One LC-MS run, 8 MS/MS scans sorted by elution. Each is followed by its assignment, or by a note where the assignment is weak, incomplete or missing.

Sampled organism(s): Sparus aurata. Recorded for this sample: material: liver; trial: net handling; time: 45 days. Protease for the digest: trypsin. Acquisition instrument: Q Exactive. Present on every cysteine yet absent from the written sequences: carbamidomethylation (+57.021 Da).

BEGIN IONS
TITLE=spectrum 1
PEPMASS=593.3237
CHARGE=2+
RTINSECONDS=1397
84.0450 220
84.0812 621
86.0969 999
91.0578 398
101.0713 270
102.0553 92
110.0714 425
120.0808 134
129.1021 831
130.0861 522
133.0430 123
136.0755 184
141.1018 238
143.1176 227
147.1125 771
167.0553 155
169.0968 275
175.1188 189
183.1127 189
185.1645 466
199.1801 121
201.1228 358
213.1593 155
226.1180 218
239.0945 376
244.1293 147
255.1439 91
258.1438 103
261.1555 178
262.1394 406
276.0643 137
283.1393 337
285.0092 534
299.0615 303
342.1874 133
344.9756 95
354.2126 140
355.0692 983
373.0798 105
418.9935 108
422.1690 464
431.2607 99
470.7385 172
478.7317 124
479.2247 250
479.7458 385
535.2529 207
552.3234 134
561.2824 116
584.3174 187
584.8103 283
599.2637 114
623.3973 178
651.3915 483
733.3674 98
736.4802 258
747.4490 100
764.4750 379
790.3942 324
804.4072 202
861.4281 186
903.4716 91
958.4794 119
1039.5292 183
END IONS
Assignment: QGRPIVICDK
Assignment confidence: confident, 99%
Not ruled out: none
Protein match: glutamine--fructose-6-phosphate transaminase (isomerizing) (GFPT1, A0A671UHW3)
Position in protein: 604-613
Stretches of unproven order: Q1-R3, P4-I5
Peaks accounted for:
y1: 147.11
y2: 262.14
y3: 422.17
y4: 535.25
b3: 342.19
b5: 552.32
b6: 651.39
b7: 764.48
b9: 1039.53
y1-H2O: 129.10
y1-NH3: 130.09
y2-H2O: 244.13
b7-NH3: 747.45
a1: 101.07
a6: 623.40
a7: 736.48
precursor-H2O++: 584.32
precursor-NH3++: 584.81
immonium Q-NH3: 84.05
immonium K-NH3: 84.08
immonium L/I: 86.10
immonium C(cam): 133.04

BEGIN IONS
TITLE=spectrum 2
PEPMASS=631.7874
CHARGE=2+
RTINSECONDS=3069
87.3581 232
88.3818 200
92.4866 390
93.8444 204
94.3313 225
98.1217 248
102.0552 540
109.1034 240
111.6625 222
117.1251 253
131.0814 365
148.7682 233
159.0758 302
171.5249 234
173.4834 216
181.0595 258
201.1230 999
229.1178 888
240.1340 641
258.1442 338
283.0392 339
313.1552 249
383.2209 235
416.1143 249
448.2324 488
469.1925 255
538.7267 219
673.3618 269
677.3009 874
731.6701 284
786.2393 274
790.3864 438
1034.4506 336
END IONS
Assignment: VEDELNDICR
Assignment confidence: fairly confident, 90%
Not ruled out: none
Protein match: 14-3-3 protein epsilon (YWHAE, A0A671U3Q7)
Position in protein: 89-98
Stretches of unproven order: V1-E2, D3-E4, N6-D7, I8-R10
Peaks accounted for:
y3: 448.23
y5: 677.30
y6: 790.39
y8: 1034.45
b2: 229.12
a2: 201.12
immonium E: 102.06

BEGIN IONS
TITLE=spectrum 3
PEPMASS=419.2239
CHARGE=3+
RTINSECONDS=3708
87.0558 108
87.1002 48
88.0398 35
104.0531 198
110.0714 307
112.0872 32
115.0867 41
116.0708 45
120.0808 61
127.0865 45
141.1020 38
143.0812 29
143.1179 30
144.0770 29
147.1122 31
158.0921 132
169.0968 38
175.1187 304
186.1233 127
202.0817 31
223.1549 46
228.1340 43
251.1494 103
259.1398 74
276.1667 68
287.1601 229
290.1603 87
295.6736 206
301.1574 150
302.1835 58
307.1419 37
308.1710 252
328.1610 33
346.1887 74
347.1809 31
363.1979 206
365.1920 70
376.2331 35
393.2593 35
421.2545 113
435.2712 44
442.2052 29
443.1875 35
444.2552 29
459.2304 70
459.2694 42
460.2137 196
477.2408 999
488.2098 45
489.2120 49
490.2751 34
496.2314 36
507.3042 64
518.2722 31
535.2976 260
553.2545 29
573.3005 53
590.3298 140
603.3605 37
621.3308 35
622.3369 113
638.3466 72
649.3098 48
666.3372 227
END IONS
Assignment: GLHLNMLNSTR
Assignment confidence: confident, 99%
Not ruled out: none
Protein match: Epoxide hydrolase 1 (LOC115596303, A0A671YVR0)
Position in protein: 392-402
Stretches of unproven order: G1-H3
Peaks accounted for:
y1: 175.12
y2: 276.17
y3: 363.20
y4: 477.24
y5: 590.33
b3: 308.17
b4: 421.25
b5: 535.30
b6: 666.34
y1-NH3: 158.09
y2-NH3: 259.14
y4-H2O: 459.23
y4-NH3: 460.21
y5-NH3: 573.30
b3-H2O: 290.16
b5-NH3: 518.27
b6-NH3: 649.31
a2: 143.12
a4: 393.26
a5: 507.30
a6: 638.35
NS internal: 202.08
LH-CO internal: 223.15
LN internal: 228.13
LH internal: 251.15
HLN internal: 365.19
HLNM internal: 496.23
immonium N: 87.06
immonium M: 104.05
immonium H: 110.07
immonium R-NH3: 112.09

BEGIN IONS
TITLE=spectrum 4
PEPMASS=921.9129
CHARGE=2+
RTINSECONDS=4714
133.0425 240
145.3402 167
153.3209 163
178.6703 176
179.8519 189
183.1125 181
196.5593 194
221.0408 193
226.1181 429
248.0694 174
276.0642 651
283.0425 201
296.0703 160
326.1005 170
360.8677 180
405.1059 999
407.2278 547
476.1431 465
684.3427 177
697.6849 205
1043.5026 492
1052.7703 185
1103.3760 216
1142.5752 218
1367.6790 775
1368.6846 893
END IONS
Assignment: CDEAPQVTDATFTPYK
Assignment confidence: fairly confident, 90%
Not ruled out: none
Protein match: C4b-binding protein alpha chain-like (LOC115584381, A0A671WA08)
Position in protein: 144-159
Stretches of unproven order: C1-D2, P5-Q6, T8-T13, P14-K16
Peaks accounted for:
y3: 407.23
y9: 1043.50
y10: 1142.58
y12: 1367.68
y12++: 684.34
b2: 276.06
b3: 405.11
b4: 476.14
a1: 133.04
a2: 248.07
PQ internal: 226.12
y12 M+1: 1368.68

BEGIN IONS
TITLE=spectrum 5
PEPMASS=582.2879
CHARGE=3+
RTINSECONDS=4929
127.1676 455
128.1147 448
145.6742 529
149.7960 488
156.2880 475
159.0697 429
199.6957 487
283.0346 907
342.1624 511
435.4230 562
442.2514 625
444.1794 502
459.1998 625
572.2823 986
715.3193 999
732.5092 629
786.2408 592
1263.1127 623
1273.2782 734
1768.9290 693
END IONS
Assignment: HSSFLPFTIPHCSSK
Assignment confidence: tentative, 60%
Not ruled out: none
Peaks accounted for:
y6: 715.32
b4: 459.20
b5: 572.28

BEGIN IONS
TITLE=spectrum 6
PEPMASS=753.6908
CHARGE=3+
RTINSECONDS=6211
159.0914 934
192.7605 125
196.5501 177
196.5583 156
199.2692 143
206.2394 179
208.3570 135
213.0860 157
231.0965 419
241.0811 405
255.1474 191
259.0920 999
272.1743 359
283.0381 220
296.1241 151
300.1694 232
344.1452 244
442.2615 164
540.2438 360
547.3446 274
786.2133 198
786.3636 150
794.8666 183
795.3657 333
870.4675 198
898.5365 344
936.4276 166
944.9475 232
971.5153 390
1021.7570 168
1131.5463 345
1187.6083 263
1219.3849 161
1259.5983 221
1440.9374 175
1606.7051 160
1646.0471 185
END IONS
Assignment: EEIWLDDVQCTGHESSLLK
Assignment confidence: fairly confident, 90%
Not ruled out: none
Protein match: Soluble scavenger receptor cysteine-rich domain-containing protein SSC5D (LOC115573554, A0A671VY82)
Position in protein: 90-108
Stretches of unproven order: I3-L5, D7-V8, G12-E14, S15-K19
Peaks accounted for:
y5: 547.34
y8: 870.47
y9: 971.52
y10: 1131.55
y11: 1259.60
y14++: 794.87
b2: 259.09
b6: 786.36
b2-H2O: 241.08
b4-H2O: 540.24
a2: 231.10
IW-CO internal: 272.17
IW internal: 300.17
LDD internal: 344.15
immonium W: 159.09
y14++ M+1: 795.37

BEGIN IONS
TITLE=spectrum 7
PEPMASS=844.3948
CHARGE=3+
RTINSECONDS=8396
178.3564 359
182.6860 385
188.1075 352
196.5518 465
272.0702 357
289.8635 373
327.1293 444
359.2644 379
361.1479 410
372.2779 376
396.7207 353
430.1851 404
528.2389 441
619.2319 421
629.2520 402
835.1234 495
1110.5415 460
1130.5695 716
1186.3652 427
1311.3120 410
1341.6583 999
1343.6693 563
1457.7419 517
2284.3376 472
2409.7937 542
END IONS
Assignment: GWWVACIDMAPNDEANENVIVK
Assignment confidence: tentative, 60%
Not ruled out: none
Peaks accounted for:
y3: 359.26
y10: 1130.57
y12: 1341.66
b3: 430.19
PND internal: 327.13

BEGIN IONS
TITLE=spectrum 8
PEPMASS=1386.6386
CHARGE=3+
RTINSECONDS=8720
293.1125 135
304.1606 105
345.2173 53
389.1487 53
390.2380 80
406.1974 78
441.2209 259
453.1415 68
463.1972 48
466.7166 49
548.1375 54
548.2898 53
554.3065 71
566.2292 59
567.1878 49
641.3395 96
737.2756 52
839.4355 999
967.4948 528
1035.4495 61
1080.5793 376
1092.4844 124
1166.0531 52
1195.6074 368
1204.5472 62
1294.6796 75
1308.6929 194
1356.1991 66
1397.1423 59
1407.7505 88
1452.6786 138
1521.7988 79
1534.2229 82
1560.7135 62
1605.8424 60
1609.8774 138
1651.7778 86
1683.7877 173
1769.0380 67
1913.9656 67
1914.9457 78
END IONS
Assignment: LLYECNPMAYIMEQAGGMATTGSM[+15.9949]NVLDIQPTSIHER
Assignment confidence: tentative, 40%
Not ruled out: LLYECNPMAYIMEQAGGM[+15.9949]ATTGSMNVLDIQPTSIHER (tentative, 40%); LLYECNPMAYIM[+15.9949]EQAGGMATTGSMNVLDIQPTSIHER (doubtful, 5%)
The doubt is over which residue is modified.
Protein match: Fructose-1,6-bisphosphatase 1 (fbp1b, A0A671VE97)
Position in protein: 278-314
Peaks accounted for for the first candidate:
y2: 304.16
y3: 441.22
y4: 554.31
y5: 641.34
y7: 839.44
y8: 967.49
y9: 1080.58
y10: 1195.61
y11: 1308.69
y12: 1407.75
y13: 1521.80
y22++: 1166.05
b3: 390.24
b9: 1092.48
y29-NH3++: 1560.71
YE internal: 293.11
MEQ internal: 389.15
LYE internal: 406.20
YEC internal: 453.14
PMAY internal: 463.20
LYEC internal: 566.23
YECN internal: 567.19